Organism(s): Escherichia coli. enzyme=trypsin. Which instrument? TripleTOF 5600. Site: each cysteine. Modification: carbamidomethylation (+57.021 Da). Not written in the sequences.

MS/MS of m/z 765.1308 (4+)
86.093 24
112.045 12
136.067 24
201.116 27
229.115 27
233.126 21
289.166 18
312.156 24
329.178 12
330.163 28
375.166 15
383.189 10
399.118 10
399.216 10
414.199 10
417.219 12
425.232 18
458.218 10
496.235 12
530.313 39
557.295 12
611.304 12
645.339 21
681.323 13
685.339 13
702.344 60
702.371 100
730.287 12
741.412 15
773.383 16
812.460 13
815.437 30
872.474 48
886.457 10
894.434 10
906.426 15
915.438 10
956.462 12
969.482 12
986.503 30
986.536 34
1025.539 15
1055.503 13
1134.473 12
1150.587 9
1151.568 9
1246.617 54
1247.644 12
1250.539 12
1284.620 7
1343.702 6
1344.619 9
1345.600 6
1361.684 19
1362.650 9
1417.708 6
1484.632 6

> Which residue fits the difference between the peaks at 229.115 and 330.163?
The difference is 101.048, which corresponds to threonine (T), residue mass 101.048.

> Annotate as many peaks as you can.
y6 at 702.344, y11 at 1246.617, y8 at 872.474, y4 at 530.313, y7 at 815.437, y9 at 986.503, b3 at 330.163, b2 at 229.115, b3-18 at 312.156, y5 at 645.339, y2 at 289.166, b4-18 at 425.232, internal PYN at 375.166, b7 at 741.412, y12^2 at 681.323, y6-17 at 685.339, b8 at 812.460, y9-17 at 969.482, y3 at 417.219, b5 at 557.295, b6-17 at 611.304, y7-18^2 at 399.216, internal NGEI at 414.199, y12-17 at 1344.619, b12 at 1284.620

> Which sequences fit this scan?
DLTINALAQDDNGEIIDPYNGLGDLQNR
Assignment confidence: secure, 99%
Other contenders: none close

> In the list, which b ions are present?
b2, b3, b5, b7, b8 and b12.

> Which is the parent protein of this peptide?
Multifunctional CCA protein (cca, Q8XBL4), residues 92 to 119.